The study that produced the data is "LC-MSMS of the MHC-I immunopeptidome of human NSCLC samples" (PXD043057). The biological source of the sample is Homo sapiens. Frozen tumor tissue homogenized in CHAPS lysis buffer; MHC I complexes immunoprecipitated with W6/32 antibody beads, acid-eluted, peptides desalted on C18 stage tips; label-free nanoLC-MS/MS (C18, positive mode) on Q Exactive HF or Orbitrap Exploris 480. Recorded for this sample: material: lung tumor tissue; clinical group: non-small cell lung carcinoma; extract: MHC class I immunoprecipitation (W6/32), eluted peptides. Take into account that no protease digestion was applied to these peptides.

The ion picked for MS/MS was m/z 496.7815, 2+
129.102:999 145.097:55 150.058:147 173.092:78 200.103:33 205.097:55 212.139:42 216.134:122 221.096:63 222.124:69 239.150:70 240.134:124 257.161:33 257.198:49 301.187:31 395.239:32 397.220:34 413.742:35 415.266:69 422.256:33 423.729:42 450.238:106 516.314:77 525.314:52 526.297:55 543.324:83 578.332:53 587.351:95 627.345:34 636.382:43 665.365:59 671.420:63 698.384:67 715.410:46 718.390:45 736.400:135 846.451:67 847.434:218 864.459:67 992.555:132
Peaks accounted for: {"internal-TA-28": 145.097, "y(1)": 150.058, "internal-TA": 173.092, "internal-QA": 200.103, "internal-SK": 216.134, "y(2)": 221.096, "b(2)-18": 239.150, "b(2)-17": 240.134, "b(2)": 257.161, "internal-KK": 257.198, "internal-KTA": 301.187, "b(4)-18": 397.220, "b(8)-17^2+": 413.742, "internal-ASKK": 415.266, "b(8)^2+": 422.256, "y(8)-18^2+": 423.729, "y(4)": 450.238, "b(5)-18": 525.314, "b(5)-17": 526.297, "b(5)": 543.324, "y(5)": 578.332, "y(6)": 665.365, "b(6)": 671.420, "y(7)-18": 718.390, "y(7)": 736.400, "y(8)-18": 846.451, "y(8)-17": 847.434, "y(8)": 864.459, "precursor": 992.555}
Putative peptide: KQASKKTAM (confidence 99%)
Modified residues: none
Precursor mass error: -0.0 ppm
Share of listed intensity explained: 58%
Backbone bonds with an ion: 8 of 8
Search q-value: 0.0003
Protein's organism: Homo sapiens
Residues whose order the peaks leave open: none